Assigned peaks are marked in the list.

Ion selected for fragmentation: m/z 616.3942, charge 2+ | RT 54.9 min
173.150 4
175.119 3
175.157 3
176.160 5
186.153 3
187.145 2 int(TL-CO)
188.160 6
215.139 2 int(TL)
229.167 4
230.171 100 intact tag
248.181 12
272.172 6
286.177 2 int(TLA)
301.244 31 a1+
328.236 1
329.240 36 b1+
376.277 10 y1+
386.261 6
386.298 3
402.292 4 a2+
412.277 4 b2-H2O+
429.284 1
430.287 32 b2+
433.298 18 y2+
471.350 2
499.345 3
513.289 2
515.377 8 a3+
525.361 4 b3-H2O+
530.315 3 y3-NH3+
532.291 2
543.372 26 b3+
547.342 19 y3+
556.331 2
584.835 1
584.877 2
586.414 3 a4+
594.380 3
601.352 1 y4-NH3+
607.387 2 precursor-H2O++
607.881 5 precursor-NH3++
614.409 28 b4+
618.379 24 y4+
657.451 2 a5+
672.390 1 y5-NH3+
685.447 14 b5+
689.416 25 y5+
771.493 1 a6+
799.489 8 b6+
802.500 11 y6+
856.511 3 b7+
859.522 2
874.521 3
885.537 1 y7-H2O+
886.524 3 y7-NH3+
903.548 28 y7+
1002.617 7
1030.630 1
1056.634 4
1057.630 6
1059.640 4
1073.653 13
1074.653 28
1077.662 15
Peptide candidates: {"[TMT6plex]-VTLAANGK[TMT6plex]": "high"}
Molecular formula: C49[13C]8H100N12[15N]2O15 | Monoisotopic mass: 1230.7702 Da | Bond coverage: 7 of 7 | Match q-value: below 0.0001 | Source protein: Excitatory amino acid transporter 2 (Slc1a2, P43006) | Neutral mass: 1230.774 Da

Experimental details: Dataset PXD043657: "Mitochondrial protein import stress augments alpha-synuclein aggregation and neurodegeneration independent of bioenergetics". Organism(s): Mus musculus. Sample details: material: spinal cord, Triton X-100 insoluble fraction; extract: 0.5% Triton X-100 insoluble fraction. Protein digestion was performed with trypsin. Instrument = Orbitrap Fusion Lumos.